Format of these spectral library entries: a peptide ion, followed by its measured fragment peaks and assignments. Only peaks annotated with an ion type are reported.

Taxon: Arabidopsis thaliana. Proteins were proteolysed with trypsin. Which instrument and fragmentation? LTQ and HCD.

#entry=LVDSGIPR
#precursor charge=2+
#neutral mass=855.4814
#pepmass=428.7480
Peak m/z,Abund,Ion
175.119,47,y1
185.164,100,a2
213.160,23,b2
255.144,21,y2-NH3
272.171,21,y2
372.203,12,y7++
529.306,30,y5
644.335,77,y6
Est. probability: 95%

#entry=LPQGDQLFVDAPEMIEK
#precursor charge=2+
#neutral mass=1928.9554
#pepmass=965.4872
Peak m/z,Abund,Ion
101.071,63,immonium Q
104.053,19,immonium M
120.081,21,immonium F
129.102,30,y1-H2O
130.086,23,y1-NH3
147.113,52,y1
183.149,56,a2
211.144,44,b2
226.118,61,internal PQ
227.101,51,internal PE
258.144,54,y2-H2O
276.155,67,y2
283.139,21,internal PQG
298.141,14,internal APE
301.114,23,internal QGD
321.192,16,b3-H2O
339.203,27,b3
358.141,29,internal PEM
389.240,47,y3
396.226,15,b4
398.167,79,internal PQGD
511.251,44,b5
520.280,40,y4
526.224,30,internal PQGDQ
600.269,17,internal PEMIE
611.314,21,a6
621.300,13,b6-H2O
622.285,20,b6-NH3
639.309,61,b6
724.399,25,a7
746.375,100,y6
752.394,33,b7
817.411,98,y7
899.463,23,b8
908.943,95,y16++
932.438,71,y8
998.530,18,b9
1031.507,55,y9
1113.556,27,b10
1178.576,79,y10
1184.594,33,b11
1291.661,25,y11
1591.763,27,y14
Est. probability: 99%

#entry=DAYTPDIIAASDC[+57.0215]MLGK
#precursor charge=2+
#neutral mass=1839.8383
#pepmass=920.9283
Peak m/z,Abund,Ion
129.102,8,y1-H2O
130.086,5,y1-NH3
136.075,100,immonium Y
147.113,12,y1
159.076,6,a2
187.071,14,b2
204.134,14,y2
213.087,25,internal PD
237.123,10,internal YT-CO
247.107,4,internal YT-H2O
265.118,24,internal YT
314.134,7,internal TPD
317.217,8,y3
326.170,33,internal PDI
350.134,41,b3
427.218,6,internal TPDI
431.231,7,y4-NH3
433.171,8,b4-H2O
439.255,9,internal PDII
451.181,27,b4
510.292,5,internal PDIIA
608.289,11,y5
695.839,4,y13++
723.314,5,y6
758.336,4,b7-H2O
810.346,15,y7
881.384,19,y8
952.421,33,y9
1065.505,21,y10
1178.591,5,y11
1390.668,35,y13
Est. probability: 99%

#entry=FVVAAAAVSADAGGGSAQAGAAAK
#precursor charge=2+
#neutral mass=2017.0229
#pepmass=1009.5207
Peak m/z,Abund,Ion
120.081,12,immonium F
129.102,6,y1-H2O
147.113,14,y1
214.119,10,internal AAA
218.150,21,y2
219.149,21,a2
242.150,11,internal VAA
247.144,39,b2
270.181,6,internal VVA
285.154,14,internal AAAA
289.186,26,y3
313.187,19,internal VAAA
341.218,11,internal VVAA
346.212,29,b3
360.225,9,y4
417.247,66,b4
488.284,78,b5
559.323,74,b6
599.315,7,y7-NH3
602.368,12,a7
616.341,15,y7
630.360,92,b7
687.381,12,y8
729.431,30,b8
774.407,12,y9
816.462,8,b9
831.430,21,y10
888.453,24,y11
945.473,63,y12
1016.510,44,y13
1131.536,49,y14
1202.574,42,y15
1271.589,6,y16-H2O
1289.607,100,y16
1388.672,43,y17
1459.707,29,y18
1530.750,18,b18
1601.800,8,b19
Est. probability: 99%